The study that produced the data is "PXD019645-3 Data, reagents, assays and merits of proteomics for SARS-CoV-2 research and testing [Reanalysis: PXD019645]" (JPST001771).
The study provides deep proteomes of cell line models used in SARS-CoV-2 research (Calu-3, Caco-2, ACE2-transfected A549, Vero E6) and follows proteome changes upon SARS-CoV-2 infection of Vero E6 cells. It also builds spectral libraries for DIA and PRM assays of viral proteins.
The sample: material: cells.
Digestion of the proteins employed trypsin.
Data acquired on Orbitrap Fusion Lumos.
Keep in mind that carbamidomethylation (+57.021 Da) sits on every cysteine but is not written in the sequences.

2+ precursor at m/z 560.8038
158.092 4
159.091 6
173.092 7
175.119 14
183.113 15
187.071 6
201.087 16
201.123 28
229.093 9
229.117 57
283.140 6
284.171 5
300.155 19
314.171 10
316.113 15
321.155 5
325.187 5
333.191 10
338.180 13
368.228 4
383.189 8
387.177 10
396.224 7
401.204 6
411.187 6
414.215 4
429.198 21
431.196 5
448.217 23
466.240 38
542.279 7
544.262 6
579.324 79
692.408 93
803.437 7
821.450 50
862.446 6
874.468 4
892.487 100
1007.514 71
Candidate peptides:
- LDAELIQYR - secure, 99%
Mods: none
Mass error: +0.6 ppm
Matched intensity: 84%
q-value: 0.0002
Fragment matches: 158.092 (y1-NH3), 173.092 (internal AE-CO), 175.119 (y1), 187.071 (internal DA), 201.087 (internal AE), 201.123 (a2), 229.117 (b2), 300.155 (b3), 314.171 (internal AEL), 316.113 (internal DAE), 321.155 (y2-NH3), 338.180 (y2), 401.204 (a4), 411.187 (b4-H2O), 429.198 (b4), 466.240 (y3), 542.279 (b5), 579.324 (y4), 692.408 (y5), 803.437 (y6-H2O), 821.450 (y6), 874.468 (y7-H2O), 892.487 (y7), 1007.514 (y8)